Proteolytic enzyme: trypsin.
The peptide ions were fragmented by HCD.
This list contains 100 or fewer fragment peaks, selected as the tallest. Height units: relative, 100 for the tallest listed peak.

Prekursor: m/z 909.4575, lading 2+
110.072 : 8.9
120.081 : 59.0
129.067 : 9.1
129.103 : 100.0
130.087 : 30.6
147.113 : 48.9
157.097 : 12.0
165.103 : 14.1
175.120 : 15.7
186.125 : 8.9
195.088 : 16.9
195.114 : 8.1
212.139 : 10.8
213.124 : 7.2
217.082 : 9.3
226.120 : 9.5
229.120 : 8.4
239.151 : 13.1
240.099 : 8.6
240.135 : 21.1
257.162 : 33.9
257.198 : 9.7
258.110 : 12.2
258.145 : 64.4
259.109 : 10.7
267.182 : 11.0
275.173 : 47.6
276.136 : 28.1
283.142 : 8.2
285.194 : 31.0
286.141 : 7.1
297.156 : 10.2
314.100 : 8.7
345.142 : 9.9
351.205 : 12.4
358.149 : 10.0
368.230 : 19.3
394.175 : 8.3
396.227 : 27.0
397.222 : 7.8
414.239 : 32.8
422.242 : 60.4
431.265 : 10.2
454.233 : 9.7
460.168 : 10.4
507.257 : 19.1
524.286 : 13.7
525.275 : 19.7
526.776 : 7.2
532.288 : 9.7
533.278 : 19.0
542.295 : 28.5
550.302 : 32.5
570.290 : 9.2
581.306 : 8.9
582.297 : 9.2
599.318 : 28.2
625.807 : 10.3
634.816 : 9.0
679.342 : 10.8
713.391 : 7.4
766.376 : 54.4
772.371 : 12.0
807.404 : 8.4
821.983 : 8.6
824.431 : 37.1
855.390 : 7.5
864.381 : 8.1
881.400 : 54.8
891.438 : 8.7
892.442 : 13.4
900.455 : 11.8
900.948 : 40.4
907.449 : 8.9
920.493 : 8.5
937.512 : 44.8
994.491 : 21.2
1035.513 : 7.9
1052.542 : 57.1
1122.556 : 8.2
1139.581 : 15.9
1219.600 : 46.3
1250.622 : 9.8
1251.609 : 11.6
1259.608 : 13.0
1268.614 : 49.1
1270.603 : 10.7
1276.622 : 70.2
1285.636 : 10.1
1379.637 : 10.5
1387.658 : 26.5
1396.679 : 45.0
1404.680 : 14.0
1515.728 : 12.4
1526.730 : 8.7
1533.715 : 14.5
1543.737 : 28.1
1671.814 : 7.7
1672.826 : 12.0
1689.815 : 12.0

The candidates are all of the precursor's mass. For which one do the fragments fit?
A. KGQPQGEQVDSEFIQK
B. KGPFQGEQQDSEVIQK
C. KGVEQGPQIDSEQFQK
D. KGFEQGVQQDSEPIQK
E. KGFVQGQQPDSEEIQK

It's C: KGVEQGPQIDSEQFQK. Compare the matched b and y ions: 7 for A, 7 for B, 31 for C, 7 for D and 7 for E.

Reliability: 0.99
Fragment annotation: 120.081 -> F immonium, 129.103 -> y1-H2O, 130.087 -> y1-NH3, 147.113 -> y1, 157.097 -> internal GV, 186.125 -> b2, 217.082 -> internal SE, 226.120 -> internal PQ, 229.120 -> internal VE, 240.099 -> internal EQ-H2O, 257.162 -> y2-H2O, 257.198 -> a3, 258.110 -> internal EQ, 258.145 -> y2-NH3, 267.182 -> b3-H2O, 275.173 -> y2, 276.136 -> internal QF, 283.142 -> internal QGP, 285.194 -> b3, 286.141 -> internal GVE, 345.142 -> internal SEQ, 396.227 -> b4-H2O, 414.239 -> b4, 422.242 -> y3, 454.233 -> internal PQID, 460.168 -> internal DSEQ, 524.286 -> b5-H2O, 525.275 -> b5-NH3, 526.776 -> b10(2+), 532.288 -> y4-H2O, 533.278 -> y4-NH3, 542.295 -> b5, 550.302 -> y4, 570.290 -> b11(2+), 581.306 -> b6-H2O, 582.297 -> b6-NH3, 599.318 -> b6, 625.807 -> b12-H2O(2+), 634.816 -> b12(2+), 679.342 -> y5, 766.376 -> y6, 772.371 -> b14(2+), 807.404 -> b8-NH3, 824.431 -> b8, 864.381 -> y7-NH3, 881.400 -> y7, 900.455 -> p-H2O(2+), 900.948 -> p-NH3(2+), 920.493 -> b9-NH3, 937.512 -> b9, 994.491 -> y8, 1035.513 -> b10-NH3, 1052.542 -> b10, 1122.556 -> y9, 1139.581 -> b11, 1219.600 -> y10, 1250.622 -> b12-H2O, 1259.608 -> y11-NH3, 1268.614 -> b12, 1276.622 -> y11, 1379.637 -> b13-NH3, 1387.658 -> y12-NH3, 1396.679 -> b13, 1404.680 -> y12, 1515.728 -> y13-H2O, 1526.730 -> b14-NH3, 1533.715 -> y13, 1543.737 -> b14, 1671.814 -> b15, 1672.826 -> b15 13C, 1689.815 -> y15